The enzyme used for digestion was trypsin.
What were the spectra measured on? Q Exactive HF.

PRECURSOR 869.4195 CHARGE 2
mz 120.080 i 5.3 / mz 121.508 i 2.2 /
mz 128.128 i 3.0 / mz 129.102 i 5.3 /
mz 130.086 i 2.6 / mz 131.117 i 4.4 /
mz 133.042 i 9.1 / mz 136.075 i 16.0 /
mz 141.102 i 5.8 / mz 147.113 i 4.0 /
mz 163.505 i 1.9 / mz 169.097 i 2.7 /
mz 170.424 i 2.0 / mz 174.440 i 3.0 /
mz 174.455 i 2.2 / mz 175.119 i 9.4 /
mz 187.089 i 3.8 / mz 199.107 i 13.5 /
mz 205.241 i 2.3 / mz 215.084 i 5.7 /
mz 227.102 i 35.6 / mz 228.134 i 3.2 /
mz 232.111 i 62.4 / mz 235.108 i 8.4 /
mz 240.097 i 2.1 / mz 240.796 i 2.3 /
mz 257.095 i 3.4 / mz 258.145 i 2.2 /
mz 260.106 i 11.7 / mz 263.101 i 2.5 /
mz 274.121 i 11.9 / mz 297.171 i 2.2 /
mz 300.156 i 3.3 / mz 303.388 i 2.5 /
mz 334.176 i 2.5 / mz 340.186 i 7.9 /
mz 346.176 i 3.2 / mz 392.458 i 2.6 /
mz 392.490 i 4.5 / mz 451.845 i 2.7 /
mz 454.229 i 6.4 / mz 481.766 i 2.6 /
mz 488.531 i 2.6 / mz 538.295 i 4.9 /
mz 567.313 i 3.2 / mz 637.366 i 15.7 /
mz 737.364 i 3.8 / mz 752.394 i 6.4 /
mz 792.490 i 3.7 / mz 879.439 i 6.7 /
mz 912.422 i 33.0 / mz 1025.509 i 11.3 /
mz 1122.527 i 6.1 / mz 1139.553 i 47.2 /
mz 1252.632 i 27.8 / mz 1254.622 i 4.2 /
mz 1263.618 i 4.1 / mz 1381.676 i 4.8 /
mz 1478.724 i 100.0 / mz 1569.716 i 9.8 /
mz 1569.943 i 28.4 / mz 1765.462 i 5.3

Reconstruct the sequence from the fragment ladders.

Taking the precursor at m/z 869.4195 with its charge of 2+, we get a neutral mass of 1736.824 Da.

y series, C-terminal residue first, counted from water plus a proton (19.018):
y1 175.119: +156.101 = R
y ion 538.295: +363.176 = a gap, not read here
y ion 637.366: +99.071 = V
y ion 752.394: +115.028 = D
y ion 912.422: +160.028 = C(+57.02)
y ion 1025.509: +113.087 = L/I
y ion 1139.553: +114.044 = N
y ion 1252.632: +113.079 = L/I
y ion 1381.676: +129.044 = E
y ion 1478.724: +97.048 = P
MH+ minus the last y ion: 259.11 = a gap that may be C(+57.02) + V, or M + Q (this step gives no order)

These steps get as far as {259.11}PELNLC[Carbamidomethyl]DV{363.176}R, leaving the gaps open. Any L could be I.

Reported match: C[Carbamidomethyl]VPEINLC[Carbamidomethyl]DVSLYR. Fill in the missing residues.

259.11 Da is C[Carbamidomethyl]V, whose residues add up to 259.099.
363.176 Da is SLY, whose residues add up to 363.179.
Peptide mass: 1736.823 Da (calculated).

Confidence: 99%
Peak annotations:
a1	133.042
imm(Y)	136.075
y1	175.119
PE-CO internal	199.107
PE internal	227.102
IN internal	228.134
a2	232.111
b2	260.106
LC[Carbamidomethyl] internal	274.121
PEI internal	340.186
PEIN internal	454.229
y4	538.295
PEINL internal	567.313
y5	637.366
y6	752.394
y7	912.422
y8	1025.509
y9-NH3	1122.527
y9	1139.553
y10	1252.632
y11	1381.676
y12	1478.724